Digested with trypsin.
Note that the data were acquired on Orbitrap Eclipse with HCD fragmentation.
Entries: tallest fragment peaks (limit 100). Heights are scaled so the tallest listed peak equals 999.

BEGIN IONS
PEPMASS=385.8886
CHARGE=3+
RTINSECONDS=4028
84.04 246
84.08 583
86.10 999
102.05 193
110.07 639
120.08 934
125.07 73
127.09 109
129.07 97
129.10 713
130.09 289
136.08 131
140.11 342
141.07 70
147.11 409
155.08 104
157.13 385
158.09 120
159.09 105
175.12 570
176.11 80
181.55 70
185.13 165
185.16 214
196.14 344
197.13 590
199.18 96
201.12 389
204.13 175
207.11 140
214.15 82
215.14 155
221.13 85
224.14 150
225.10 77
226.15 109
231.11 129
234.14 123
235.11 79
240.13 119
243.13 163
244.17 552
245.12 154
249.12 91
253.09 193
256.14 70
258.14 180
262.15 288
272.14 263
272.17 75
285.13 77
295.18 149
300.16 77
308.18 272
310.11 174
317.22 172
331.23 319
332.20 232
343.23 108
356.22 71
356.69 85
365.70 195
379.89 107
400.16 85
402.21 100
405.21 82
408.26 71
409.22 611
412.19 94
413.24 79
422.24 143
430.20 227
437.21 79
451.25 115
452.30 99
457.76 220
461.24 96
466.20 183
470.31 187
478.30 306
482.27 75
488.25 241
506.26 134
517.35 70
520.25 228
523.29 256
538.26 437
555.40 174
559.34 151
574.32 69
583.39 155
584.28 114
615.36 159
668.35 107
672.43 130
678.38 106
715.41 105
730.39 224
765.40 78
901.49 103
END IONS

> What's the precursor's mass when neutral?
1154.644 Da, i.e. (m/z − 1.00728) × 3.

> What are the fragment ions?
| m/z | ion |
|---|---|
| 147.11 | y1 +K |
| 331.23 | y2 +K(prop) |
| 478.30 | y3 +F |
| 615.36 | y4 +H |
| 308.18 | y4^2 |
| 730.39 | y5 +D |
| 365.70 | y5^2 |
| 422.24 | y6^2 +L |
| 457.76 | y7^2 +A |
| 129.10 | y1-H2O |
| 130.09 | y1-NH3 |
| 356.69 | y5-H2O^2 |
| 413.24 | y6-H2O^2 |
| 224.14 | b2-H2O |
| 295.18 | b3-H2O |
| 408.26 | b4-H2O |
| 523.29 | b5-H2O |
| 214.15 | a2 |
| 379.89 | prec-H2O^3 |
| 300.16 | int ALD |
| 400.16 | int DHF |
| 437.21 | int ALDH |
| 584.28 | int DHFK(prop) |
| 84.04 | Imm-Q-NH3 |
| 84.08 | Imm-K-NH3 |
| 86.10 | Imm-L/I |
| 110.07 | Imm-H |
| 120.08 | Imm-F |

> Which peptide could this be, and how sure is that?
QLALDHFK(prop)K
Estimated probability: 90%

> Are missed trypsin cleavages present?
There are none.